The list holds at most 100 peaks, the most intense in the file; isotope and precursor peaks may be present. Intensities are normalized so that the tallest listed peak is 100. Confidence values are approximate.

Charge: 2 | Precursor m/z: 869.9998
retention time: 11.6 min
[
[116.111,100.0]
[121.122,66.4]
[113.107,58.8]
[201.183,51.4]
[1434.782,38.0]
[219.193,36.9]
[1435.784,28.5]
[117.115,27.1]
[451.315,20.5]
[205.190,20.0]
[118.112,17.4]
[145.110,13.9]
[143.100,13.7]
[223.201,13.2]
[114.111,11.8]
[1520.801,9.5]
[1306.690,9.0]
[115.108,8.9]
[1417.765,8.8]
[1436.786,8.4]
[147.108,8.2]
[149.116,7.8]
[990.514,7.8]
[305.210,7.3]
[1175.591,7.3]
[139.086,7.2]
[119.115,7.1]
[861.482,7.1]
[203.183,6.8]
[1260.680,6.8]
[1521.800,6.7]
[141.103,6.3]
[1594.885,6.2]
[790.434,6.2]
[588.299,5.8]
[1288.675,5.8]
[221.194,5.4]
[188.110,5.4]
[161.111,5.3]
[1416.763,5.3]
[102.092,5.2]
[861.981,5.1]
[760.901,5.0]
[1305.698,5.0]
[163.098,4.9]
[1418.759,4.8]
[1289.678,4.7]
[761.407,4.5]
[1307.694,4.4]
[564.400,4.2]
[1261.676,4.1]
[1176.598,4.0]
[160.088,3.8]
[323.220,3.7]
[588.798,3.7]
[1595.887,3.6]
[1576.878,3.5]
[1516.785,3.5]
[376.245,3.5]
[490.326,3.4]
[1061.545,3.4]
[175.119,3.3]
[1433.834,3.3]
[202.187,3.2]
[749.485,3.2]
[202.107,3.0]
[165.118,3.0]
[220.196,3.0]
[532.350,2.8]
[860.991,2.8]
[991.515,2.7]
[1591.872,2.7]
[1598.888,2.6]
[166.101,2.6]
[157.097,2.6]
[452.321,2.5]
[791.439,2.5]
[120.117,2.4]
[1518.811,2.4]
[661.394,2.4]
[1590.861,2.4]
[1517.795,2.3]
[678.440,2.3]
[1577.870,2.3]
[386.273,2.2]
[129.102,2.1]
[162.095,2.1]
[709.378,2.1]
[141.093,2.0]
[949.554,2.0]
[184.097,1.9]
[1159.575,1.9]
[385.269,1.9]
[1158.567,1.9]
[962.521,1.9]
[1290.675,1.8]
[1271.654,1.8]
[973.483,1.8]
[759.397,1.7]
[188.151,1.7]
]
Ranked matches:
1) (itraq8)-AREEAEANLK(itraq8) | 0.99
Modified residues: an iTRAQ 8-plex tag on the N-terminus and an iTRAQ 8-plex tag on K10 | Molecular formula: C60[13C]14H127N21[15N]2O24 | Monoisotopic mass: 1737.9835 Da | Share of listed intensity explained: 50% | Cleavages seen: 9 of 9 | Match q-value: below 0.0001 | From protein: Internexin neuronal intermediate filament protein, alpha b (A0A3Q1F529) | Protein's organism: Acanthochromis polyacanthus | Residues the ladder does not order: none
Marked peaks: reporter (113.107); reporter (114.111); reporter (115.108); reporter (116.111); reporter (117.115); reporter (118.112); reporter (119.115); reporter (120.117); reporter (121.122); cleaved tag (305.210); b1+ (376.245); y1+ (451.315); y1+ iso1 (452.321); b2+ (532.350); y2+ (564.400); b8++ (588.299); b8++ iso1 (588.798); b3+ (661.394); y3+ (678.440); y4+ (749.485); b4+ (790.434); b4+ iso1 (791.439); precursor-H2O++ (860.991); b5+ (861.482); y6+ (949.554); a6+ (962.521); b6-NH3+ (973.483); b6+ (990.514); b6+ iso1 (991.515); b7+ (1061.545); b8-NH3+ (1158.567); b8-NH3+ iso1 (1159.575); b8+ (1175.591); b8+ iso1 (1176.598); a9+ (1260.680); a9+ iso1 (1261.676); b9-NH3+ (1271.654); b9+ (1288.675); b9+ iso1 (1289.678); b9+ iso2 (1290.675)

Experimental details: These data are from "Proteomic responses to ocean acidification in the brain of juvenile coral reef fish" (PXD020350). In terms of species, the sample is from Acanthochromis polyacanthus. Experimental condition: material: whole brain; time: juvenile, 5 weeks old; extract: protein, tryptic peptides, SCX fractionated; mixed channels: control and elevated CO2 (short-term, long-term, inter-generational) for sensitive and tolerant parental phenotypes. The digesting enzyme was trypsin. MS/MS acquired on Q Exactive HF.